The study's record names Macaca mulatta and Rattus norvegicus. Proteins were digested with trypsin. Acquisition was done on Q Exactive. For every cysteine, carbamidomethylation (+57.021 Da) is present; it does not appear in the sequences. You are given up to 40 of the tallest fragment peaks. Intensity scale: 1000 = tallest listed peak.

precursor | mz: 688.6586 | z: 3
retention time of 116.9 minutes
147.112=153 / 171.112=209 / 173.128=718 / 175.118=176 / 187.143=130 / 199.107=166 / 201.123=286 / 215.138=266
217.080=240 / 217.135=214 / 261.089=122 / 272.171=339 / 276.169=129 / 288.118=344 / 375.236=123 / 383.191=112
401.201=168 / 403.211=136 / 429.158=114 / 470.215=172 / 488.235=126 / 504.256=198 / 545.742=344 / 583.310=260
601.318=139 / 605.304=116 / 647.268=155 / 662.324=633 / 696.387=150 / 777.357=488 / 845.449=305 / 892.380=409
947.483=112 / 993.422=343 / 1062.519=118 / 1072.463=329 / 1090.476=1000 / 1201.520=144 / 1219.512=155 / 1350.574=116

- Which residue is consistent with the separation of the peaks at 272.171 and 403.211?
  They sit 131.040 apart, and that matches methionine (M) (residue mass 131.040).

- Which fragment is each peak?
  175.118 [y(1) +R], 272.171 [y(2) +P], 403.211 [y(3) +M], 504.256 [y(4) +T], 605.304 [y(5) +T], 662.324 [y(6) +G], 777.357 [y(7) +D], 892.380 [y(8) +D], 993.422 [y(9) +T], 1090.476 [y(10) +P], 545.742 [y(10)^2], 1219.512 [y(11) +E], 1350.574 [y(12) +M], 201.123 [b(2) +TV], 488.235 [b(5) +SEA], 601.318 [b(6) +L], 845.449 [b(8) +LM], 1072.463 [y(10)-H2O], 1201.520 [y(11)-H2O], 583.310 [b(6)-H2O], 696.387 [b(7)-H2O], 173.128 [a(2)], 171.112 [int. PT-CO], 199.107 [int. PT], 217.080 [int. SE], 261.089 [int. ME], 288.118 [int. SEA], 401.201 [int. SEAL], 429.158 [int. PTDD]

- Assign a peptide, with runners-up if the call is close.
  1) TVSEALLMEPTDDGTTMPR | high

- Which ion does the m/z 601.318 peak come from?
  That peak, m/z 601.318, is b(6): the first 6 residues (TVSEAL), charge 1+.

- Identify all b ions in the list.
  b2, b5, b6 and b8.